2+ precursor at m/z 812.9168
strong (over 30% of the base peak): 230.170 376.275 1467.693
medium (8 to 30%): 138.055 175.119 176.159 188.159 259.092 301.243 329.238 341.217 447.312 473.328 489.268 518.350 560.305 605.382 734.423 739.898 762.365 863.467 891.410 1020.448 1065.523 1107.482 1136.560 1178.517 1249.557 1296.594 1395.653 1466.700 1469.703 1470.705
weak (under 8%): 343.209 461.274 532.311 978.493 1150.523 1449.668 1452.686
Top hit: [TMT6plex]-VC[Carbamidomethyl]ASDEESAAK[TMT6plex]
Reliability: 0.99
Could also be: nothing close
Elemental formula: C61[13C]8H115N15[15N]2O25S; Monoisotopic mass: 1623.8180 Da; Intensity explained: 69%; Backbone bonds with an ion: 10 of 10; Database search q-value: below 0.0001; Neutral mass: 1623.819 Da; Stretches of unproven order: none
Peaks accounted for: intact tag 230.170, y1 376.275, b5 762.365, b1 329.238, a1 301.243, y10 1296.594, y4 605.382, b7 1020.448, y2 447.312, b9 1178.517, b2 489.268, y6 863.467, b6 891.410, y3 518.350, b8 1107.482, y8 1065.523, y9 1136.560, b3 560.305, y5 734.423, b10 1249.557, int. EE 259.092, a3 532.311, a9 1150.523, a2 461.274, y7 978.493

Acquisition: The sample derives from Drosophila melanogaster. Sample details: material: embryos; time: 18-24 h after egg laying; extract: anti-HA immunoprecipitation; mixed conditions: BRWD3-HA IP and Oregon-R control IP, 3 replicates each. Cleaved with trypsin. Acquisition: HCD on Orbitrap Fusion.